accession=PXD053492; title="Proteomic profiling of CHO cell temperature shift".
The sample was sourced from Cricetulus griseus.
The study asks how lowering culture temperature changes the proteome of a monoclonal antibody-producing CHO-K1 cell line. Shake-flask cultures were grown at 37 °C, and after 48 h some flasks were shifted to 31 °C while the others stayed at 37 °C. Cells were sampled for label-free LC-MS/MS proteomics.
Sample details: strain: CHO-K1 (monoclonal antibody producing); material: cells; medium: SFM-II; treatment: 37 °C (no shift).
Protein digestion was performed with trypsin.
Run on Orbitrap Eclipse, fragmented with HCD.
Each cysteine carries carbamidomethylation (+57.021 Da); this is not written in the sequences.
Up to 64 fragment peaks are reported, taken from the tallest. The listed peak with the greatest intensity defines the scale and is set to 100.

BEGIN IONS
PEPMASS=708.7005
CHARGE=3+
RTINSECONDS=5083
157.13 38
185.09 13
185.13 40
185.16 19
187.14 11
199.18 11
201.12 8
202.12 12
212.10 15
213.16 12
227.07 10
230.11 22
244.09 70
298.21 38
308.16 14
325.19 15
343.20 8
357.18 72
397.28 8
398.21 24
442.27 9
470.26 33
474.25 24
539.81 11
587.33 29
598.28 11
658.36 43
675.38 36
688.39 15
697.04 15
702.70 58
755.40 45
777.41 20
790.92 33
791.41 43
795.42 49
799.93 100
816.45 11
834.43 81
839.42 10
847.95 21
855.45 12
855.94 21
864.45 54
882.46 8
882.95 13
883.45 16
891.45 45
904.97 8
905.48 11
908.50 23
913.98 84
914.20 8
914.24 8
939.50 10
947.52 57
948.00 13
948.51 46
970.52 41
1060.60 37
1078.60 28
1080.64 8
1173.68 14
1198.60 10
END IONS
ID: QTISNACGTIGLIHAIANNR
Posterior probability: 99%
Other possibilities: none
Modified residues: only the fixed ones; Formula: C88H150N30O29S; Mass error: -5.1 ppm; Intensity explained: 40%; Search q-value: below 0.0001; Neutral mass: 2123.080 Da; Stretches of unproven order: Q1-T2, G8-I10, G11-L12, A17-R20
Explained peaks: 702.70 parent-H2O^3; 795.42 y7; 755.40 y14^2; 891.45 y17^2; 791.41 y15^2 13C; 658.36 y6; 675.38 y13^2; 790.92 y15^2; 587.33 y5; 1078.60 y10; 398.21 y7^2; 474.25 y4; 908.50 y8; 230.11 b2; 847.95 y16^2; 883.45 y17-NH3^2 13C; 212.10 b2-H2O; 325.19 b3-H2O; 948.00 y18^2; 882.95 y17-NH3^2; 202.12 a2; 598.28 b6-NH3; 539.81 y10^2; 939.50 y18-NH3^2; 839.42 y16-NH3^2; 1198.60 b12-H2O; 343.20 b3; 882.46 y17-H2O^2; 397.28 internal IGLI
Looks chimeric with: DQLLLGPTYATPK (2+, m/z 708.89): 244.09 b2; 357.18 b3; 470.26 b4; 777.41 y7; 834.43 y8; 947.52 y9; 1060.60 y10; 1173.68 y11